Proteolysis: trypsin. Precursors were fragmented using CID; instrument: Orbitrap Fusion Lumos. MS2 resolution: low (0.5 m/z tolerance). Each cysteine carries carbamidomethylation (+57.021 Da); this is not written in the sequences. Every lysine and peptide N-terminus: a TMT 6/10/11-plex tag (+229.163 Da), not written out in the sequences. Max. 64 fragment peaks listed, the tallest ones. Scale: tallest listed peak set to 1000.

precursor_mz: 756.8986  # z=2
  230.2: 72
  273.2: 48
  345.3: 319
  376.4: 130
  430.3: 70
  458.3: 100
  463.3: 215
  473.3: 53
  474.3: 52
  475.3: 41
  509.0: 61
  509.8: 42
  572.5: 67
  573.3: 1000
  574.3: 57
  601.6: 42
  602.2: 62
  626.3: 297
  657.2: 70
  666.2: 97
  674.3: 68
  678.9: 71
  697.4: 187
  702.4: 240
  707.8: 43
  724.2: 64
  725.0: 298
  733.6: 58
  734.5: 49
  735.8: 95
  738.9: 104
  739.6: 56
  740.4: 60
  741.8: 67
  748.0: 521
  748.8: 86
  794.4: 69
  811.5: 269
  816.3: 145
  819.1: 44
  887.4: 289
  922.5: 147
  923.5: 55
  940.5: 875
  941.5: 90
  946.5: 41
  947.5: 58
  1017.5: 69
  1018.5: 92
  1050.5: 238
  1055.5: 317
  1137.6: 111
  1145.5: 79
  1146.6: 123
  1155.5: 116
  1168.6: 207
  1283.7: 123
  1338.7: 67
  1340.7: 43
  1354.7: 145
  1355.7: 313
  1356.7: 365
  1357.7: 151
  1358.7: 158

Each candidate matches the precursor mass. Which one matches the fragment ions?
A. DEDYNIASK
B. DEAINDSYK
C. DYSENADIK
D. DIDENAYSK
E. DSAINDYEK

D, i.e. DIDENAYSK.

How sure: confident, 99%
Peak labels: y1 (376.4); y2 (463.3); y3 (626.3); y4 (697.4); y5 (811.5); y6 (940.5); y7 (1055.5); y8 (1168.6); b1 (345.3); b2 (458.3); b3 (573.3); b4 (702.4); b5 (816.3); b6 (887.4); b7 (1050.5); b8 (1137.6); y5-NH3 (794.4); y6-H2O (922.5); a2 (430.3); a4 (674.3); precursor-H2O 2+ (748.0); b3 13C (574.3); y6 13C (941.5)